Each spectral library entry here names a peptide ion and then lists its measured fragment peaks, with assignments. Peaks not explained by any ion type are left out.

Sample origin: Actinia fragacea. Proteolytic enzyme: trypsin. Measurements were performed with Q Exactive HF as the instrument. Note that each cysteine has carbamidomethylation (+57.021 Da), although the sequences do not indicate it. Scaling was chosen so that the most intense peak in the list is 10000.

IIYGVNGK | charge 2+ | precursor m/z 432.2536
129.102: 2878 <y1-H2O>
130.086: 1276 <y1-NH3>
136.075: 3704 <immonium Y>
147.112: 3005 <y1>
186.123: 1086 <y2-H2O>
187.107: 331 <y2-NH3>
199.180: 9844 <a2>
204.134: 1624 <y2>
214.117: 369 <internal VN>
221.091: 747 <internal YG>
227.174: 1934 <b2>
249.159: 398 <internal IY-CO>
277.154: 325 <internal IY>
301.149: 1571 <y3-NH3>
318.176: 3564 <y3>
320.159: 602 <internal YGV>
328.160: 307 <internal GVNG>
400.218: 364 <y4-NH3>
417.244: 925 <y4>
434.203: 679 <internal YGVN>
457.238: 492 <y5-NH3>
474.265: 2898 <y5>
620.302: 1111 <y6-NH3>
637.328: 10000 <y6>
750.411: 1849 <y7>
How sure: 0.99

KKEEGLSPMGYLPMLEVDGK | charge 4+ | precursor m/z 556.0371
102.055: 761 <immonium E>
104.053: 1707 <immonium M>
129.102: 2478 <b2^2>
130.086: 503 <y1-NH3>
136.075: 10000 <immonium Y>
143.117: 637 <internal GL-CO>
147.112: 844 <y1>
157.097: 919 <internal SP-CO>
171.112: 603 <internal GL>
183.112: 511 <internal LS-H2O>
185.091: 715 <internal SP>
193.097: 960 <internal GY-CO>
201.105: 4241 <y4-NH3^2>
201.121: 653 <internal LS>
204.134: 4395 <y2>
215.138: 1108 <internal LE-CO>
221.091: 518 <internal GY>
229.100: 3662 <internal PM>
243.133: 1245 <internal LE>
245.130: 468 <internal ML>
286.121: 781 <internal PMG>
319.160: 2722 <y3>
342.183: 1382 <internal LPM>
374.173: 494 <internal MLE>
400.217: 581 <y4-H2O>
418.228: 2517 <y4>
435.238: 459 <b8^2>
444.727: 4500 <y8^2>
449.184: 761 <internal PMGY>
457.229: 468 <internal LEVD>
471.225: 1930 <internal PMLE>
520.265: 756 <b10-H2O^2>
529.268: 3303 <b10^2>
547.270: 3384 <y5>
562.268: 618 <internal PMGYL>
570.294: 676 <internal PMLEV>
601.795: 632 <b11-H2O^2>
610.800: 3594 <b11^2>
660.354: 5728 <y6>
667.341: 1522 <b12^2>
685.318: 1410 <internal PMLEVD>
685.382: 995 <b6>
772.417: 1224 <b7>
791.395: 2849 <y7>
870.435: 493 <y8-H2O>
888.446: 7642 <y8>
1057.531: 1982 <b10>
1220.591: 914 <b11>
How sure: 0.99